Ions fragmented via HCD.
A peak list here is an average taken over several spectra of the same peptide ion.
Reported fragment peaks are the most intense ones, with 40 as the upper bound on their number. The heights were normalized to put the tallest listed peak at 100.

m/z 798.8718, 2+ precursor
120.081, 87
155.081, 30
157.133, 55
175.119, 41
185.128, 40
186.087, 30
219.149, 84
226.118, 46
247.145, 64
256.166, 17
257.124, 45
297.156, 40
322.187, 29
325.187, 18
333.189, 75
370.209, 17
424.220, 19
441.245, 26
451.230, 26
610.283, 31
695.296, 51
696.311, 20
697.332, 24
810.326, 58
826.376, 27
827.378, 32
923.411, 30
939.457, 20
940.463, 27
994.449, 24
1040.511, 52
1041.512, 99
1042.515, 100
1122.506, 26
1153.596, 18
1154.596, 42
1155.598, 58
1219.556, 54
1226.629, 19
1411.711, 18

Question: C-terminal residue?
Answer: R (arginine).

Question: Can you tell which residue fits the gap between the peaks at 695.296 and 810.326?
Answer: The gap comes to 115.030. The residue that fits is asparagine (N) with deamidation, residue mass 115.027.

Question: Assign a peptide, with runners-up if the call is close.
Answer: FVMPGAALN[+0.9840]EDEFR
Confidence in the match: firm
Other contenders: nothing close

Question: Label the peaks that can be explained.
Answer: 175.119 y1 | 322.187 y2 | 451.230 y3 | 695.296 y5 | 810.326 y6 | 923.411 y7 | 994.449 y8 | 1122.506 y10 | 1219.556 y11 | 610.283 y11++ | 247.145 b2 | 219.149 a2 | 226.118 PGA internal | 256.166 AAL internal | 297.156 PGAA internal | 120.081 imm. F | 696.311 y5 isotope